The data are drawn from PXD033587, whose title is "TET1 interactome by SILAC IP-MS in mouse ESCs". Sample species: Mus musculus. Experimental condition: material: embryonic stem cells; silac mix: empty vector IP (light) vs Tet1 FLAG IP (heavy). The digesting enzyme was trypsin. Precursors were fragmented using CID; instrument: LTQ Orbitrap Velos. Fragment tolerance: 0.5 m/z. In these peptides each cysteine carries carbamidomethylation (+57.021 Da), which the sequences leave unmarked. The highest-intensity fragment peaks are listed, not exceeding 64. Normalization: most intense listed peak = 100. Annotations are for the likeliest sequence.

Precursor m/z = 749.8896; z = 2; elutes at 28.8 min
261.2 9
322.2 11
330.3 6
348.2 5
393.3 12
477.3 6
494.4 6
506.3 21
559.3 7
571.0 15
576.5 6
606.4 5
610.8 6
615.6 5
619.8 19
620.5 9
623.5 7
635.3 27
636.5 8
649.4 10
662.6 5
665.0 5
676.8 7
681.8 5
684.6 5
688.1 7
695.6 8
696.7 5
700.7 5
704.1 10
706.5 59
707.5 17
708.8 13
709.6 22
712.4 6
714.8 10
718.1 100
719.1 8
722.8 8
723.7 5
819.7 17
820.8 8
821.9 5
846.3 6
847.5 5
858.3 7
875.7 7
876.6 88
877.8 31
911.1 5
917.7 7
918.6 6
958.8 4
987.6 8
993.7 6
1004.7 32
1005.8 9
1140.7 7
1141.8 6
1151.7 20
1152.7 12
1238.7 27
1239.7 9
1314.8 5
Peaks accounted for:
- y2, 322.2
- y3, 393.3
- y4, 506.3
- y5, 635.3
- y6, 706.5
- y7, 819.7
- y8, 876.6
- y9, 1004.7
- y10, 1151.7
- y10 2+, 576.5
- y11, 1238.7
- y11 2+, 619.8
- b2, 261.2
- b3, 348.2
- b5, 623.5
- b12, 1314.8
- y9-NH3, 987.6
- b3-H2O, 330.3
- b4-H2O, 477.3
- b5-NH3, 606.4
- y5 iso1, 636.5
- y6 iso1, 707.5
- y7 iso1, 820.8
- y8 iso1, 877.8
- y9 iso1, 1005.8
- y10 iso1, 1152.7
- y11 iso1, 1239.7
Putative peptide: M[+15.9949]LSFQGLAELAHR[+10.0083] 99%
Calculated mass: 1497.7638 Da
Precursor mass error: +0.6 ppm
Intensity explained: 57%
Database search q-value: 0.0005
Source protein: UDP-N-acetylglucosamine--peptide N-acetylglucosaminyltransferase 110 kDa subunit (Ogt, Q8CGY8)
Taxon: Mus musculus